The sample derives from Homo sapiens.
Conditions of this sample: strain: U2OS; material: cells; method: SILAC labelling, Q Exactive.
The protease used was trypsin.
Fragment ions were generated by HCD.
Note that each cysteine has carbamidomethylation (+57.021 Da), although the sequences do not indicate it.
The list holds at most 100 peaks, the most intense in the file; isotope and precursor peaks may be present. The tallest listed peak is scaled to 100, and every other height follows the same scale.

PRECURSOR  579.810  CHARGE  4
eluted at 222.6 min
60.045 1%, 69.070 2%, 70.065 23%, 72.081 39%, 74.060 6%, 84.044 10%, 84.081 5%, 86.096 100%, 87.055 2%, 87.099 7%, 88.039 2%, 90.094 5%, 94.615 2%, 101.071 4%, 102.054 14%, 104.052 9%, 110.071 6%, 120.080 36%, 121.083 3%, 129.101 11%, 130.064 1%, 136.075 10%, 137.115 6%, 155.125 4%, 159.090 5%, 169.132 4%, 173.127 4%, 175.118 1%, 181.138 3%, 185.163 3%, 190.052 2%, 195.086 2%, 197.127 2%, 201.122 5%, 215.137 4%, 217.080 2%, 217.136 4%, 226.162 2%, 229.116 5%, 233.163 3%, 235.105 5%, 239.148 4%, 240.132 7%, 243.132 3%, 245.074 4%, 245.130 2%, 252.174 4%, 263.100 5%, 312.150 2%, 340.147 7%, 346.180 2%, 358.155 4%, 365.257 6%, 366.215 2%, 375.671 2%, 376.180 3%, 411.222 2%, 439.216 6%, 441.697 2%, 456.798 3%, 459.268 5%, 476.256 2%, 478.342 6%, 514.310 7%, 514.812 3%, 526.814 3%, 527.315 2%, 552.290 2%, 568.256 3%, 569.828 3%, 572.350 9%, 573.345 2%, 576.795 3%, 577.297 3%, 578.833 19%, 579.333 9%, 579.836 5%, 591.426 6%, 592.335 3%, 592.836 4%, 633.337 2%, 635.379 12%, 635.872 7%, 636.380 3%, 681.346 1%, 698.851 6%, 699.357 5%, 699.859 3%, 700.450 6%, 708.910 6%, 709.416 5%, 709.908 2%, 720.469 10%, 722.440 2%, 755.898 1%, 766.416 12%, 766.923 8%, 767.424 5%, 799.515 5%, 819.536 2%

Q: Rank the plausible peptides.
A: QKPSNTEDFIEDIVKLINGR
ID confidence: confident, 99%

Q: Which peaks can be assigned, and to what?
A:
m/z 60.05: S immonium
m/z 70.07: P immonium
m/z 72.08: V immonium
m/z 74.06: T immonium
m/z 84.04: E-H2O immonium
m/z 84.08: K-NH3 immonium
m/z 86.10: L/I immonium
m/z 87.06: N immonium
m/z 87.10: L/I immonium 13C
m/z 88.04: D immonium
m/z 101.07: a(1)
m/z 102.05: E immonium
m/z 120.08: b(2)-H2O++
m/z 175.12: y(1)
m/z 201.12: int. DI-CO
m/z 215.14: int. IE-CO
m/z 217.08: int. ED-CO
m/z 229.12: int. DI
m/z 235.11: int. DF-CO
m/z 239.15: b(2)-H2O
m/z 240.13: b(2)-NH3
m/z 243.13: int. IE
m/z 245.07: int. ED
m/z 263.10: int. DF
m/z 346.18: y(3)
m/z 441.70: b(8)-H2O++
m/z 456.80: y(8)++
m/z 459.27: y(4)
m/z 514.31: y(9)++
m/z 514.81: y(9)++ 13C
m/z 569.83: y(10)-H2O++
m/z 572.35: y(5)
m/z 635.38: y(11)++
m/z 700.45: y(6)
m/z 708.91: y(12)++
m/z 709.42: y(12)++ 13C
m/z 766.42: y(13)++
m/z 766.92: y(13)++ 13C
m/z 767.42: y(13)++ 13C2
m/z 799.52: y(7)

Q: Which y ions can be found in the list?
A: y1, y3, y4, y5, y6, y7, y8, y9, y11, y12 and y13.

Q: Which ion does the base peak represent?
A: m/z 86.096 represents L/I immonium, namely the immonium ion of leucine or isoleucine.

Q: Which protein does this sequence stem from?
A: ATP-dependent DNA helicase Q1 (RECQL, P46063), residues 292 to 311.